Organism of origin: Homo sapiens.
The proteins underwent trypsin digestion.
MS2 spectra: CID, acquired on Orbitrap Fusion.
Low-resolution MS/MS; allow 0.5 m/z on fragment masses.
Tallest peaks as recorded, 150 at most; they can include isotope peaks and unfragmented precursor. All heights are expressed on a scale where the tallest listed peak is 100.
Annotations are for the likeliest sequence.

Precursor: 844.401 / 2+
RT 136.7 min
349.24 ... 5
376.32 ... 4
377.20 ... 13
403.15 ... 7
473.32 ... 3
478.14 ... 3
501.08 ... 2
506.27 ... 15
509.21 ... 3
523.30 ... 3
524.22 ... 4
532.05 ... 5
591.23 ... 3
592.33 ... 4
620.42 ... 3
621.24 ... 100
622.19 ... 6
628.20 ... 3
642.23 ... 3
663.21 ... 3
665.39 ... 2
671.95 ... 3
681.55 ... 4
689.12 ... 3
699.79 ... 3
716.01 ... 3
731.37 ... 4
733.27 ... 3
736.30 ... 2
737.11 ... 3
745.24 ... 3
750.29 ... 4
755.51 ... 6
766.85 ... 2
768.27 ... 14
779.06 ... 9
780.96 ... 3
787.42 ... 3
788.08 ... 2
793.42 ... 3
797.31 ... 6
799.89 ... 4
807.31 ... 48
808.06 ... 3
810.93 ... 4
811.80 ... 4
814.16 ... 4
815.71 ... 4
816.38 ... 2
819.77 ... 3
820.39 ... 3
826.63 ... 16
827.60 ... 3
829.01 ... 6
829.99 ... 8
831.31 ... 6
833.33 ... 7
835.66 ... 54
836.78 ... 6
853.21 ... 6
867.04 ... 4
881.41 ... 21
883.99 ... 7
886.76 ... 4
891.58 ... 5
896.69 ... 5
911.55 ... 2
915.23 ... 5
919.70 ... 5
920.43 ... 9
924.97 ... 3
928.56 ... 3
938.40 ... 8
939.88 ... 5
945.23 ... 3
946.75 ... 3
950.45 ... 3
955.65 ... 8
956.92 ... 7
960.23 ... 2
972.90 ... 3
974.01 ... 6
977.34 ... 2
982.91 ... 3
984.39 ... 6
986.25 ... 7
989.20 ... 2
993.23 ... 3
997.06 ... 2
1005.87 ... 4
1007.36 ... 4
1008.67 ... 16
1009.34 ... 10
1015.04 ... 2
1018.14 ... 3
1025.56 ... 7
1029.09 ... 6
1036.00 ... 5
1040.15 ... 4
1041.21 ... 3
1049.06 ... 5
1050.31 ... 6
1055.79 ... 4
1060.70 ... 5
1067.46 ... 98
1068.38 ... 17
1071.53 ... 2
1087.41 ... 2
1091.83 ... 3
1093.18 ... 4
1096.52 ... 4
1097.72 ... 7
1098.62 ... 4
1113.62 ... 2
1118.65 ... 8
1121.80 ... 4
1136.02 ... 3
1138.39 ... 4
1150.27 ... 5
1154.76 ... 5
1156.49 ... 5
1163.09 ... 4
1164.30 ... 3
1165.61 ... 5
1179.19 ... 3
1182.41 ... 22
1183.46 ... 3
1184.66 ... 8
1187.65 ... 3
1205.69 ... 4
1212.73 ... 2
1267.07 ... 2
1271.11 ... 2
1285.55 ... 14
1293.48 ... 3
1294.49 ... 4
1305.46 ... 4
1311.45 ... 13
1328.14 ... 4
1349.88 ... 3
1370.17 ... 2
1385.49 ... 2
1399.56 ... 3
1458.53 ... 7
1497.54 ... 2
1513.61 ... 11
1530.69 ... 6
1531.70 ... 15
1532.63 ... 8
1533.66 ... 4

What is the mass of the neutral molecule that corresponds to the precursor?
1686.787 Da. Working: subtract the proton mass 1.00728 from the m/z, then multiply by 2.

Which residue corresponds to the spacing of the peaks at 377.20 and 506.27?
The distance between the peaks is 129.07, which fits the residue mass of glutamate (E), 129.04.

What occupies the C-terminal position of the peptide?
Arginine, R.

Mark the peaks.
m/z 403.15: y3 +NNR
m/z 663.21: y5 +ME
m/z 807.31: y7 +GS
m/z 1067.46: y9 +FL
m/z 1182.41: y10 +D
m/z 1311.45: y11 +E
m/z 377.20: b1 +(tmt)-F
m/z 506.27: b2 +E
m/z 621.24: b3 +D
m/z 768.27: b4 +F
m/z 881.41: b5 +L
m/z 938.40: b6 +G
m/z 1025.56: b7 +S
m/z 1156.49: b8 +M
m/z 1285.55: b9 +E
m/z 1399.56: b10 +N
m/z 1513.61: b11 +N
m/z 733.27: y6-NH3
m/z 1293.48: y11-H2O
m/z 1294.49: y11-NH3
m/z 349.24: a1
m/z 920.43: y8 or b6-H2O
m/z 835.66: prec-H2O++
m/z 622.19: b3 M+1
m/z 1068.38: y9 M+1
m/z 1183.46: y10 M+1

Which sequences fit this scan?
(tmt)-FEDFLGSMENNR
Probability correct: 99%
Other possibilities: none close

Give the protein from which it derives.
Spectrin beta chain, erythrocytic (SPTB, P11277), residues 1210 to 1221.

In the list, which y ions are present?
y3, y5, y7, y9, y10 and y11.